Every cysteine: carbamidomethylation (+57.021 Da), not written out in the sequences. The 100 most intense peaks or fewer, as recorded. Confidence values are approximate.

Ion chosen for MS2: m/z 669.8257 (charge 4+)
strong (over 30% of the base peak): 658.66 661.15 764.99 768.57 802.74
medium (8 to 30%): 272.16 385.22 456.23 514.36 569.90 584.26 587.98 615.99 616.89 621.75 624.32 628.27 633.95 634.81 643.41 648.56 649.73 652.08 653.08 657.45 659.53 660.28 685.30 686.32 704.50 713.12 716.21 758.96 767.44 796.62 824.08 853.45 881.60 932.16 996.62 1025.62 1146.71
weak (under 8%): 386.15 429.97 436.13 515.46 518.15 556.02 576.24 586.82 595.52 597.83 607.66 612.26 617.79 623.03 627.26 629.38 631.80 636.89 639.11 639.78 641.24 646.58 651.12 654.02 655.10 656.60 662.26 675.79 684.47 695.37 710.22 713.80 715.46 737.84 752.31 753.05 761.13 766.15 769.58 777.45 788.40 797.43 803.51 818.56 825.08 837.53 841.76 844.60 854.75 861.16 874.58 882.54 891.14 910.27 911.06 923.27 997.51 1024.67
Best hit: DHPGMIQVFLGHSGGLDTEGNELPR
Conf.: near certain, 99%
Modifications: none
Monoisotopic mass: 2675.2762 Da
Error: -0.9 ppm
Neutral mass: 2675.274 Da
Annotated peaks: 272.16 (y2), 385.22 (y3), 514.36 (y4), 628.27 (y5), 685.30 (y6), 651.12 (b6), 569.90 (b10^2), 767.44 (b15^2), 824.08 (b16^2), 881.60 (b17^2), 932.16 (b18^2), 621.75 (b18^3), 996.62 (b19^2), 1146.71 (b22^2), 764.99 (b22^3), 802.74 (b23^3), 386.15 (y3 13C), 686.32 (y6 13C)

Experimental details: Protease for the digest: trypsin. The method of fragmentation was CID. MS2 resolution: low (0.5 m/z tolerance).